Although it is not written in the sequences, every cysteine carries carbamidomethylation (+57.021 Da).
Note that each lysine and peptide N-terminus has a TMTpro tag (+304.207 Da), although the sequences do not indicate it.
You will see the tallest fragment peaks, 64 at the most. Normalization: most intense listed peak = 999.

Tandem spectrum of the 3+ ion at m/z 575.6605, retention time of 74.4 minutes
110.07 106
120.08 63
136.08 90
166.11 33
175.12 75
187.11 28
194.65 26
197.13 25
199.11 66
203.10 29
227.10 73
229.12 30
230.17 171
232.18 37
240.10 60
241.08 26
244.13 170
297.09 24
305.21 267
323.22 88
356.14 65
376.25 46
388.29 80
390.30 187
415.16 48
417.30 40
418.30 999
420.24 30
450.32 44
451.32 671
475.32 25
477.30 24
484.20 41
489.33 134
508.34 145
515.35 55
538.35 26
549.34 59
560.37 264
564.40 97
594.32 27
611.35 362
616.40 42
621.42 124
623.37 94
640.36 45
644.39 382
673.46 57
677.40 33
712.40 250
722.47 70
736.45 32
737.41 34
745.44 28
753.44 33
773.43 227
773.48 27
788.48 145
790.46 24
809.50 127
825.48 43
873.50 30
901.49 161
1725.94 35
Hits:
  IAALDAENDGK (confidence 99%)
Formula: C62[13C]14H127N15[15N]4O25 | Calculated monoisotopic mass: 1723.9602 Da | Matched intensity: 43% | Backbone bonds with an ion: 9 of 10 | Taxon: Mus musculus | Measured neutral mass: 1723.960 Da
Peak assignments: y1 at 451.32, y2 at 508.34, y3 at 623.37, y4 at 737.41, b1 at 418.30, b2 at 489.33, b3 at 560.37, b4 at 673.46, b5 at 788.48, a1 at 390.30, intact tag at 305.21

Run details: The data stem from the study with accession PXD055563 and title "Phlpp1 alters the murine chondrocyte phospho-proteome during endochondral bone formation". Sample source (organism): Mus musculus. The sample: material: chondrocytes; extract: total protein (unenriched); fraction: 01. Proteins were subjected to digestion with trypsin. The measurements were made on Orbitrap Fusion Lumos.